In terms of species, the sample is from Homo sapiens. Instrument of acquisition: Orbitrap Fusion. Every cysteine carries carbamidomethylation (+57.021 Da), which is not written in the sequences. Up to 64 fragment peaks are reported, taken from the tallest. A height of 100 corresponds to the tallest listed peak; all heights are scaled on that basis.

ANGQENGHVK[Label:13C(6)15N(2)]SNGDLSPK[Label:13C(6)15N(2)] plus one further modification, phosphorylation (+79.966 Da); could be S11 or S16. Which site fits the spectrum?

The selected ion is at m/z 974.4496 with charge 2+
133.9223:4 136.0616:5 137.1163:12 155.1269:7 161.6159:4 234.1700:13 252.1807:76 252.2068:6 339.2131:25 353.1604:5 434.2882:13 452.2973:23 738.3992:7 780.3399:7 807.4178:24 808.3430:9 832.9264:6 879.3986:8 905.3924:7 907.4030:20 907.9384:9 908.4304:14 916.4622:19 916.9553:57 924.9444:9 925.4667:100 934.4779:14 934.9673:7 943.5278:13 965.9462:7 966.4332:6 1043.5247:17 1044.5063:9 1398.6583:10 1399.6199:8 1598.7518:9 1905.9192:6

Modification at S11 explains y3 at 339.2131, y4 at 452.2973 and y7 at 738.3992; modification at S16 does not. Modified at S11: ANGQENGHVK[Label:13C(6)15N(2)]S[Phospho]NGDLSPK[Label:13C(6)15N(2)].

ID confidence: strong, 95%
Explained peaks: y1-H2O (137.1163) | y1 (155.1269) | y2-H2O (234.1700) | y2 (252.1807) | y3 (339.2131) | b4-H2O (353.1604) | y4-H2O (434.2882) | y4 (452.2973) | y7 (738.3992) | a8 (780.3399) | y8-H3PO4 (807.4178) | b8 (808.3430) | y16-H3PO4++ (832.9264) | a9 (879.3986) | y8 (905.3924) | b9 (907.4030) | parent-H3PO4++ (925.4667) | y9-H3PO4 (943.5278) | parent-NH3++ (965.9462) | parent-NH3++ 13C (966.4332) | b10 (1043.5247) | b14-H3PO4 (1398.6583) | b16-H3PO4 (1598.7518)